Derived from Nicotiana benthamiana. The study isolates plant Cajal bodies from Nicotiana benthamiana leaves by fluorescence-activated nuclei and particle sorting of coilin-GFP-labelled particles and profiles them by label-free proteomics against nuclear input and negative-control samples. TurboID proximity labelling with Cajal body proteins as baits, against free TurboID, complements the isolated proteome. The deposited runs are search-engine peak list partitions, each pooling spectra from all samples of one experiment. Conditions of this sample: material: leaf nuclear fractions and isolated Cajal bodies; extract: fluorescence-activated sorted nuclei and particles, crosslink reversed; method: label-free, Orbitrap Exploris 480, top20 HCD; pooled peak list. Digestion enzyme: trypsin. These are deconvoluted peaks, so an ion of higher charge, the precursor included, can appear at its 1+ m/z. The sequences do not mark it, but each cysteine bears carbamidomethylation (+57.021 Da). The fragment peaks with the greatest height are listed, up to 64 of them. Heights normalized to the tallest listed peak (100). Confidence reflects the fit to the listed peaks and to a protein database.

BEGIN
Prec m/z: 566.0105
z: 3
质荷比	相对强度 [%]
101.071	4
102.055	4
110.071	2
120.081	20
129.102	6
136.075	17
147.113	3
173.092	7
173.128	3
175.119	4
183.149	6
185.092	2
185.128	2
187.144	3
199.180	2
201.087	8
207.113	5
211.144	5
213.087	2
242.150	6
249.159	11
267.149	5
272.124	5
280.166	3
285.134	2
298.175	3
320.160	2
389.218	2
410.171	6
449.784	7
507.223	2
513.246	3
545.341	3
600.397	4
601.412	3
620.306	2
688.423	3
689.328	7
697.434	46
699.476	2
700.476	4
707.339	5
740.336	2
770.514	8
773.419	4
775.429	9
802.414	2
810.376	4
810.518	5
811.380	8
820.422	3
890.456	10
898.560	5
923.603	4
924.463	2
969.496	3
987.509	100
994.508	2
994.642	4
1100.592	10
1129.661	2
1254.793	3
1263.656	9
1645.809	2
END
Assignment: AELQFLALLPSLRPK - almost certain, 99%
Molecular formula: C80H134N20O20
Theoretical neutral mass: 1695.0083 Da
Precursor mass error: +0.8 ppm
Bonds covered: 7 of 14
From protein: Uncharacterized protein LOC104223835 (LOC104223835, A0A1U7W4V1)
Protein positions: 205-219
Stretches of unproven order: A1-E2, L3-Q4, F5-L6, P10-P14
Identified fragments:
147.113	y1 +K
697.434	y6
810.518	y7 +L
923.603	y8 +L
994.642	y9 +A
1254.793	y11 +FL
201.087	b2 +AE
773.419	b7
129.102	y1-H2O
173.092	a2
280.166	int LPS-H2O
298.175	int LPS
389.218	int LQF
101.071	imm(Q)
102.055	imm(E)
120.081	imm(F)